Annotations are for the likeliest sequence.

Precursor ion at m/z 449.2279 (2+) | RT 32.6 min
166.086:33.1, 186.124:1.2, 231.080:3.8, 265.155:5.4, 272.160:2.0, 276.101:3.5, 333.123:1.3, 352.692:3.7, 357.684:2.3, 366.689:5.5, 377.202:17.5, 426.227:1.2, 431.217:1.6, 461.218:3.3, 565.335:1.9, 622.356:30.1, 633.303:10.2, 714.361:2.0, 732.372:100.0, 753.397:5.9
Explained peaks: y1 at 166.086, int GK at 186.124, y2 at 265.155, int TAV at 272.160, b3 at 276.101, b4 at 333.123, b8-H2O²⁺ at 357.684, b8²⁺ at 366.689, y7²⁺ at 377.202, b5 at 461.218, y5 at 565.335, y6 at 622.356, b7 at 633.303, b8-H2O at 714.361, b8 at 732.372, y7 at 753.397
Leading candidate: SGMGKTAVF
Est. probability: 99%
Modifications: none
Calculated mass: 896.4426 Da
Mass error: -1.5 ppm
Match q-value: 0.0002
Precursor neutral mass: 896.441 Da
Order not shown by the fragments: S1-G2, T6-A7

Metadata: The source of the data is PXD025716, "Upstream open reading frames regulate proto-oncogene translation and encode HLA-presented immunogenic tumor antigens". The sample was sourced from Homo sapiens. Digestion protocol: none (no protease). The fragments were produced by CID.